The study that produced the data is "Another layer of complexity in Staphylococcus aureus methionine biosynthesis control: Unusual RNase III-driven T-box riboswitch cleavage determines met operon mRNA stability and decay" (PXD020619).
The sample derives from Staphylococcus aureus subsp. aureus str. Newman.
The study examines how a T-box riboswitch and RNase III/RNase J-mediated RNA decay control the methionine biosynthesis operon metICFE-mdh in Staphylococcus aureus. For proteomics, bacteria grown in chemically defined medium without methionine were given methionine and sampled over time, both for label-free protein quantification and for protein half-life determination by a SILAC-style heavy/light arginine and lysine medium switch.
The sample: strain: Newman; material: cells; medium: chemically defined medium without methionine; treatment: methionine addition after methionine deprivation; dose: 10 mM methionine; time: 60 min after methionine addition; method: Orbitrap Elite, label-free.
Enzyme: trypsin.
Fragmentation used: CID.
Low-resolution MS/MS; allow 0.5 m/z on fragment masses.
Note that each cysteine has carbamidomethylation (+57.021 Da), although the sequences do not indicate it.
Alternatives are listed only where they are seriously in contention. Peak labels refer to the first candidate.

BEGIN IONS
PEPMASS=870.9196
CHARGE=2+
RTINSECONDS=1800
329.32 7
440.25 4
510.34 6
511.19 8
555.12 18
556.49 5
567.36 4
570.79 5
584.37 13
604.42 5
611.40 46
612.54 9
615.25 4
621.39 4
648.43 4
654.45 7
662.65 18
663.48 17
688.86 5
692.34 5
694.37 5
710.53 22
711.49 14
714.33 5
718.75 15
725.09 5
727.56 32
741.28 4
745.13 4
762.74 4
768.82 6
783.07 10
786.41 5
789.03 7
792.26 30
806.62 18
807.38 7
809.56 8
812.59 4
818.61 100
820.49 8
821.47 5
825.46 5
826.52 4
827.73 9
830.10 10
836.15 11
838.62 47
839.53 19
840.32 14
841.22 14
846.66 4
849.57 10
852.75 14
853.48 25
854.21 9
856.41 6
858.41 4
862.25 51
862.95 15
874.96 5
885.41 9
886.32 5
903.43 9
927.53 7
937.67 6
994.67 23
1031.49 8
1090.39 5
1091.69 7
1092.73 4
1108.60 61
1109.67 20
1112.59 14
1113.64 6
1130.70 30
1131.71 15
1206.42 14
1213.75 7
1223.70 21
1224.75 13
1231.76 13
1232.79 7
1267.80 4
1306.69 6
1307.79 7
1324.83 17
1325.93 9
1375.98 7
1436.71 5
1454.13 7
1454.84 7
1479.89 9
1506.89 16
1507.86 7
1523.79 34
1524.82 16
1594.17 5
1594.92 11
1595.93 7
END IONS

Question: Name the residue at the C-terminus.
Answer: Lysine, symbol K.

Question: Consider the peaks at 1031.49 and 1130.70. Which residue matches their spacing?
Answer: Subtraction gives 99.21, which matches the residue mass of valine (V) (99.07).

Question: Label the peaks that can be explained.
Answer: 510.34 = y4 | 611.40 = y5 | 710.53 = y6 | 838.62 = y7 | 937.67 = y8 | 994.67 = y9 | 1108.60 = y10 | 555.12 = y10^2 | 1223.70 = y11 | 1324.83 = y12 | 727.56 = y13^2 | 792.26 = y14^2 | 827.73 = y15^2 | 903.43 = b9 | 1031.49 = b10 | 1130.70 = b11 | 1231.76 = b12 | 1523.79 = b14 | 1594.92 = b15 | 329.32 = y3-H2O | 820.49 = y7-H2O | 1091.69 = y10-NH3 | 1306.69 = y12-H2O | 1307.79 = y12-NH3 | 1436.71 = y13-NH3 | 783.07 = y14-H2O^2 | 818.61 = y15-H2O^2 | 615.25 = b6-H2O | 786.41 = b8-H2O | 885.41 = b9-H2O | 1112.59 = b11-H2O | 1213.75 = b12-H2O | 862.25 = precursor-H2O^2 | 711.49 = y6 13C | 839.53 = y7 13C | 886.32 = b9-H2O 13C | 1092.73 = y10-NH3 13C | 1109.67 = y10 13C | 1131.71 = b11 13C | 1224.75 = y11 13C | 1232.79 = b12 13C | 1325.93 = y12 13C | 1524.82 = b14 13C | 1595.93 = b15 13C

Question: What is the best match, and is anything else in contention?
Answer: SAEETDNGVKVTYEAK
Reliability: 99%

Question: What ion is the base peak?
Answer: The identity of the m/z 818.61 peak is y15-H2O^2: the last 15 residues (AEETDNGVKVTYEAK), charge 2+ after loss of water.